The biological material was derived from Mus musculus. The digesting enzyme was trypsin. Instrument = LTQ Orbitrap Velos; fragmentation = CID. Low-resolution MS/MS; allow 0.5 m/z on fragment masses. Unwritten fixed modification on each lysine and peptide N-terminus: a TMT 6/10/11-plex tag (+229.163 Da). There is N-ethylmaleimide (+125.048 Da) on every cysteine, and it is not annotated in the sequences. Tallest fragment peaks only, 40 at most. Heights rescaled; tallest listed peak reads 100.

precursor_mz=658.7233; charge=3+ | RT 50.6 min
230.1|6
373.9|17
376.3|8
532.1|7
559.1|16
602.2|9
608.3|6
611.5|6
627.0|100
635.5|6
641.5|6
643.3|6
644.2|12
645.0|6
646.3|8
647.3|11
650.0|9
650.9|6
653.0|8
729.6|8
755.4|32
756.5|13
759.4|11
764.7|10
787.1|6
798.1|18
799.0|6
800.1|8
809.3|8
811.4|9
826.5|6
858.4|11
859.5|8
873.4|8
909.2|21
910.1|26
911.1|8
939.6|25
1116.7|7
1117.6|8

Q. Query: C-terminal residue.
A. Residue: lysine (K).

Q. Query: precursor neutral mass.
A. The value is 1973.148 Da, the product of (m/z − 1.00728) and 3.

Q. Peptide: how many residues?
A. Residue count: 14.

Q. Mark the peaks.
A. 373.9 is y4++; 559.1 is y8++; 858.4 is b6+; 759.4 is b5+; 376.3 is y1+; 800.1 is b13++; 646.3 is b4+; 859.5 is b6+ 13C; 653.0 is parent-H2O+++; 1116.7 is y8+; 608.3 is y9++

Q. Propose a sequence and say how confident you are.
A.
* GMVELVPASDTLRK (very high)

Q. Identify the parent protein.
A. Phosphatidylinositol 4-phosphate 3-kinase C2 domain-containing subunit alpha (Pik3c2a, Q61194), residues 1182 to 1195.